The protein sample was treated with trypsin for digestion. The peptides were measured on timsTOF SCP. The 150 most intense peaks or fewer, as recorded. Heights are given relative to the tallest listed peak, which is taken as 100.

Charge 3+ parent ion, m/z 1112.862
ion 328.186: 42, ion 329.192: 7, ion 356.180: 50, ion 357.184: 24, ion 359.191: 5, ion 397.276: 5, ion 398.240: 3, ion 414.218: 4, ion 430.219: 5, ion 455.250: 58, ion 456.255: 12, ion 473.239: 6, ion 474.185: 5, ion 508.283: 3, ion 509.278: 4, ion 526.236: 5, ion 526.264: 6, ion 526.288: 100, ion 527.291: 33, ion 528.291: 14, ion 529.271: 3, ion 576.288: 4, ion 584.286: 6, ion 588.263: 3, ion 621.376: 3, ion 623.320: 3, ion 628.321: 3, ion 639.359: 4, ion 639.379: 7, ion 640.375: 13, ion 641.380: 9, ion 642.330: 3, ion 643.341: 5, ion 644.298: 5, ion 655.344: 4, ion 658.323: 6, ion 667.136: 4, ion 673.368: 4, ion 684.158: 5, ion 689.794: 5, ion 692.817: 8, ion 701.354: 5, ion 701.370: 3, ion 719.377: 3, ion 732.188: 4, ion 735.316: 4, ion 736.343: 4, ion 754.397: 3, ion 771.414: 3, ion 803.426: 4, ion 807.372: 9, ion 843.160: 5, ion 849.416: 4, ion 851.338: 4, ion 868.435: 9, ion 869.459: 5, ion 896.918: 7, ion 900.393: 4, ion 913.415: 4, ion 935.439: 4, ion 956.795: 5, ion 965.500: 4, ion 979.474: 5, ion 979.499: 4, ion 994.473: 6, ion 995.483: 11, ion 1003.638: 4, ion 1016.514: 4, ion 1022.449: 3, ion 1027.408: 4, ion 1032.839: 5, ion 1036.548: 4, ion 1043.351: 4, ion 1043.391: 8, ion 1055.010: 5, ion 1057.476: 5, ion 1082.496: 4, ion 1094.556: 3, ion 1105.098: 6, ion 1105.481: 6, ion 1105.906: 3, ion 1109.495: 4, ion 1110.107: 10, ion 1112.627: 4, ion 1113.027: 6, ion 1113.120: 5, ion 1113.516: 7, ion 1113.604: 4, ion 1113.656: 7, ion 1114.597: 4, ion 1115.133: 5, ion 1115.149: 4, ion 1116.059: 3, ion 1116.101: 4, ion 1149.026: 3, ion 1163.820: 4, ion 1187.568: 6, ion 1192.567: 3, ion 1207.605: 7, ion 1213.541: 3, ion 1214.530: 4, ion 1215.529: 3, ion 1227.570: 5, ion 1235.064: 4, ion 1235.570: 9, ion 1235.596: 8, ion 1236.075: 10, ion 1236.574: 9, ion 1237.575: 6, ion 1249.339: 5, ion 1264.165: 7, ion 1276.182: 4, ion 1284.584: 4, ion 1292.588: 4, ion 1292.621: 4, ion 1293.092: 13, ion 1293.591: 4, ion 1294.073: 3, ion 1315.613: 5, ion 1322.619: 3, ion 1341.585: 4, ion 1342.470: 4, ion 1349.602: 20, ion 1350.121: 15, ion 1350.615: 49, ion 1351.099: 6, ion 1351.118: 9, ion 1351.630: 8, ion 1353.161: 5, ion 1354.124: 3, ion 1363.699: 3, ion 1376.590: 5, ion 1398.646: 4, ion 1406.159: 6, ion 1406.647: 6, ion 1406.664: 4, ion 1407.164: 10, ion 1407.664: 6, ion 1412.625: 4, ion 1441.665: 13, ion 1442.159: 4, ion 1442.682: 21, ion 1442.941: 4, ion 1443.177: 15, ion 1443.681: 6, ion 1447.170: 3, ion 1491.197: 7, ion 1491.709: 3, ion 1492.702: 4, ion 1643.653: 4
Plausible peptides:
#1 (+27.99)-VDIVAINDPFIDLNYMVYMFQYDSTHGK 0.40
Observed mass: 3335.564 Da
Peak annotations: y5 529.271, y6 644.298, y7 807.372, y8 935.439, y9 1082.496, y10 1213.541, y11 1376.590, y20²⁺ 1235.064, y21²⁺ 1292.588, y22²⁺ 1349.602, y23²⁺ 1406.159, y24²⁺ 1441.665, y25²⁺ 1491.197, y25³⁺ 994.473, b3 356.180, b4 455.250, b5 526.288, b6 639.379, b8 868.435, b9 965.500, b5-H2O 508.283, b10-H2O 1094.556, a3 328.186, int(VAIN) 398.240, int(DPFI) 473.239, a3+i 329.192, b3+i 357.184, b4+i 456.255, b5+i 527.291, b5+2i 528.291, y20²⁺+i 1235.570, y20²⁺+2i 1236.075, y20²⁺+3i 1236.574, y21²⁺+i 1293.092, y21²⁺+2i 1293.591, y23²⁺+i 1406.664, y23²⁺+2i 1407.164, y23²⁺+3i 1407.664, y24²⁺+i 1442.159, y25²⁺+i 1491.709